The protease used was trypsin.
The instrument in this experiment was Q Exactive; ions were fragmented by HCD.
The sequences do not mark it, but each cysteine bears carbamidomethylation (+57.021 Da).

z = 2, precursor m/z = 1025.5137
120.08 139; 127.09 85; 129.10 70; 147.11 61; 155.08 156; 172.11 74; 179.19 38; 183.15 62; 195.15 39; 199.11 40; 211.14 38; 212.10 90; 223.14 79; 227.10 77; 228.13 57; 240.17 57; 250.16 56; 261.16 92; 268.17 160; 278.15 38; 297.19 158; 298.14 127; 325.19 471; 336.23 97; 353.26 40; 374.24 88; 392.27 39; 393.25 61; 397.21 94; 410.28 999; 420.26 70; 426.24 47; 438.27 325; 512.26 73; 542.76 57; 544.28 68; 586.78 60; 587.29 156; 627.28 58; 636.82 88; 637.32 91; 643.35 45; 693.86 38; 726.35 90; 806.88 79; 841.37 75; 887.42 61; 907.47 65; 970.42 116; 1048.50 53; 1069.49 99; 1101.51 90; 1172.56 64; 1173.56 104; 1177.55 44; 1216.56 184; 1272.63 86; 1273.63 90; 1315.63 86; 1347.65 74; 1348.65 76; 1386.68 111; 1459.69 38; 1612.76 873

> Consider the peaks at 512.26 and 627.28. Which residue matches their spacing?
Spacing 115.02 -> aspartate (D), residue mass 115.03.

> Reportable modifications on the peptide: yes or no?
None to report.

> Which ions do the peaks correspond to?
147.11 = y1 +K, 278.15 = y2 +M, 512.26 = y4 +SF, 627.28 = y5 +D, 726.35 = y6 +V, 841.37 = y7 +D, 970.42 = y8 +E, 1069.49 = y9 +V, 1216.56 = y10 +F, 1315.63 = y11 +V, 1612.76 = y14 +PEA, 806.88 = y14++, 155.08 = b2 +GP, 268.17 = b3 +L, 325.19 = b4 +G, 438.27 = b5 +I, 129.10 = y1-H2O, 250.16 = b3-H2O, 420.26 = b5-H2O, 127.09 = a2, 240.17 = a3, 297.19 = a4, 410.28 = a5, 183.15 = int. PL-CO, 199.11 = int. PE-CO, 211.14 = int. PL, 227.10 = int. PE, 298.14 = int. PEA, 397.21 = int. GIPE, 544.28 = int. PEAVF, 120.08 = imm(F)

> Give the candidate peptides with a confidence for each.
GPLGIPEAVFVEDVDSFMK [confident]

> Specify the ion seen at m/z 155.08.
mz=155.08; ion=b2; description=the first 2 residues (GP), charge 1+

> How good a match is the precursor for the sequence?
The theoretical value, m/z 1025.5137, yields a relative error of 0.0 ppm.

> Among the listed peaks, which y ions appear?
y1, y2, y4, y5, y6, y7, y8, y9, y10, y11 and y14.

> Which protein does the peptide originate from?
Prefoldin subunit 3 (PICALML, A0A8V0YM65, Gallus gallus), residues 23 to 41.